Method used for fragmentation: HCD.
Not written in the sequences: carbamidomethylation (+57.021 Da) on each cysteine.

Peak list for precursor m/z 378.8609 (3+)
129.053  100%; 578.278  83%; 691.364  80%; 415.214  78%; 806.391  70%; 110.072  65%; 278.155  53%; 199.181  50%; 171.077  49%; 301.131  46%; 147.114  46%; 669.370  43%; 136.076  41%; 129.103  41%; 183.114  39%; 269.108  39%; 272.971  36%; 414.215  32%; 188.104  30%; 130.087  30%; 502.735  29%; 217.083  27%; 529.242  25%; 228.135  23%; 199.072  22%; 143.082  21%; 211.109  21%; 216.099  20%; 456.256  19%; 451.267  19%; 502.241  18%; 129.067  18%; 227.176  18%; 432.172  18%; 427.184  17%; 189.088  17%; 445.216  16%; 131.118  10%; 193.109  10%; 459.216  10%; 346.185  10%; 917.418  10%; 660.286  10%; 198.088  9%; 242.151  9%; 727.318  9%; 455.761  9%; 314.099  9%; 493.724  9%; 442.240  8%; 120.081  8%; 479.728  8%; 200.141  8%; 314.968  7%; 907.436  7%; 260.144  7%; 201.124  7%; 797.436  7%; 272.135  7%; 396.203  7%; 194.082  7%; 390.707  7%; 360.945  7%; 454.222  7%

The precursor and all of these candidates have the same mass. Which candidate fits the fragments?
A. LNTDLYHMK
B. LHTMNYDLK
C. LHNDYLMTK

The peptide is LNTDLYHMK (A).

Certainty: near certain, 99%
Explained peaks:
| m/z | ion |
|---|---|
| 578.278 | y4 |
| 691.364 | y5 |
| 415.214 | y3 |
| 806.391 | y6 |
| 110.072 | immonium H |
| 278.155 | y2 |
| 301.131 | YH internal |
| 147.114 | y1 |
| 136.076 | immonium Y |
| 129.103 | y1-H2O |
| 269.108 | HM internal |
| 414.215 | LYH internal |
| 188.104 | NT-CO internal |
| 130.087 | y1-NH3 |
| 502.735 | y8-NH3^2 |
| 217.083 | TD internal |
| 529.242 | DLYH internal |
| 228.135 | b2 |
| 199.072 | TD-H2O internal |
| 211.109 | b2-NH3 |
| 216.099 | NT internal |
| 502.241 | y8-H2O^2 |
| 432.172 | YHM internal |
| 427.184 | b4-NH3 |
| 189.088 | TD-CO internal |
| 445.216 | y7-H2O^2 |
| 346.185 | y5^2 |
| 198.088 | NT-H2O internal |
| 200.141 | a2 |
| 907.436 | y7 |
| 260.144 | y2-H2O |
| 454.222 | y7^2 |